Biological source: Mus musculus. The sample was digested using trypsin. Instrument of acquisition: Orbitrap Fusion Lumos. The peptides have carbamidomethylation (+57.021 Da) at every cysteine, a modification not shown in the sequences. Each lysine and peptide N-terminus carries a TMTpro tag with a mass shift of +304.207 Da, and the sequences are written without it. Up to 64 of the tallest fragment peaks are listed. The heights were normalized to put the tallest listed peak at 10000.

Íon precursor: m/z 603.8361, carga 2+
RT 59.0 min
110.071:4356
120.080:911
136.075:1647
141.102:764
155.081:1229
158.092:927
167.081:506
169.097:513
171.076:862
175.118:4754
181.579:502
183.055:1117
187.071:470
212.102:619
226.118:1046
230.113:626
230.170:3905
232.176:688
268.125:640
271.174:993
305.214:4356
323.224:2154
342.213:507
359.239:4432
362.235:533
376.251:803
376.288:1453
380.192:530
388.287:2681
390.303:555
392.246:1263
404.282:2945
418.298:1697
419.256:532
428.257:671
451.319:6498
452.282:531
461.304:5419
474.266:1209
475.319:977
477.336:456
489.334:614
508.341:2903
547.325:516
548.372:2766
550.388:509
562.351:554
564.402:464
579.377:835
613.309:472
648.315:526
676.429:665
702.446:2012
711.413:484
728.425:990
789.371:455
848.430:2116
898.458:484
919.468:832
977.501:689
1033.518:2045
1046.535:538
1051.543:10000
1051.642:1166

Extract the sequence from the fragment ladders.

Converting the precursor at m/z 603.8361 (2+) to neutral mass gives 1205.658 Da.

y series | from C-terminus | start H2O + H+ (19.018):
y1 175.118: +156.100 = R
y3 359.239: +184.121 = perhaps A + L/I (order unknown)
y4 474.266: +115.027 = D
y? 789.371: +315.105 = perhaps E + W (order unknown)
MH+ - last y ion: 417.29 = L/I with the terminal +304.21

In the b series, reading runs from the N-terminus and begins at a proton (1.007):
b1 418.298: +417.291 = L/I with the terminal +304.21
b2 489.334: +71.036 = A
b? 848.430: +359.096 = a stretch of undetermined residues
b? 919.468: +71.038 = A
Final b -> MH+ less water: 269.19 = perhaps L/I + R (order unknown)

b 489.334 plus y 474.266 differs from the neutral mass plus two protons by 244.07 = perhaps D + E, or M(+15.99) + P (order unknown)
b 919.468 plus y 175.118 differs from the neutral mass plus two protons by 113.09 = L/I

Combined: LA[gap 244.07]DALR. These steps give only the mass of each gap. L is written for L/I.

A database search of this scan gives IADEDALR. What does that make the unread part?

244.07 = DE (calculated 244.070)
Its calculated mass is 1205.658 Da, and the precursor gives 1205.658.

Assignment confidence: 99%
Assigned peaks: y1-NH3 = 158.092; y1 = 175.118; y2-NH3 = 271.174; tag ion = 305.214; y3-NH3 = 342.213; y3 = 359.239; a1 = 390.303; b1 = 418.298; y4 = 474.266; b2 = 489.334; y7 = 789.371; b5 = 848.430; b6 = 919.468